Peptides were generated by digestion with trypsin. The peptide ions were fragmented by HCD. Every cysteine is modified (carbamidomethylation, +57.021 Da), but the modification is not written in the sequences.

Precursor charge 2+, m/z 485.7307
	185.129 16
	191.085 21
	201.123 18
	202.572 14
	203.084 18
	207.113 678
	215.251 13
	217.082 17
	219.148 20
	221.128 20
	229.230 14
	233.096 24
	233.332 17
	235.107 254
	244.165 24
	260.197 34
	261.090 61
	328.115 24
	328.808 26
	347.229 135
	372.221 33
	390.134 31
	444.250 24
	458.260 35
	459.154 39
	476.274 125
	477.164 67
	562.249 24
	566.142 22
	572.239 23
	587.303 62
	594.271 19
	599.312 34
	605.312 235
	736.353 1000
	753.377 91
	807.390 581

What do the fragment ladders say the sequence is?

Precursor m/z = 485.7307, charge = 2+, neutral mass = 969.447 Da.

For the y series, read from the C-terminus and start from water plus a proton (19.018):
y2 260.197: +241.179 = perhaps K + L/I (order unknown)
y3 347.229: +87.032 = S
y4 476.274: +129.045 = a mass that would fit E
y5 605.312: +129.038 = E
y6 736.353: +131.041 = M
y7 807.390: +71.037 = A
From: last y ion; to: whole peptide (MH+); difference: 163.06 = Y

Combined: YAME[129.045 Da]S[241.179 Da]. These steps give only the mass of each gap.

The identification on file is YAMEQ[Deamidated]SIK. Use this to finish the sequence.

129.045 = Q[Deamidated] (calculated 129.043)
241.179 = IK (calculated 241.179)
Its calculated mass is 969.448 Da, and the precursor gives 969.447.

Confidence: firm, 99%
Labelled peaks:
201.123,int(SI)
203.084,int(AM)
207.113,a2
217.082,int(Q[Deamidated]S)
233.096,int(ME-CO)
235.107,b2
260.197,y2
261.090,int(ME)
347.229,y3
390.134,int(MEQ[Deamidated])
458.260,y4-H2O
476.274,y4
477.164,int(MEQ[Deamidated]S)
587.303,y5-H2O
605.312,y5
736.353,y6
807.390,y7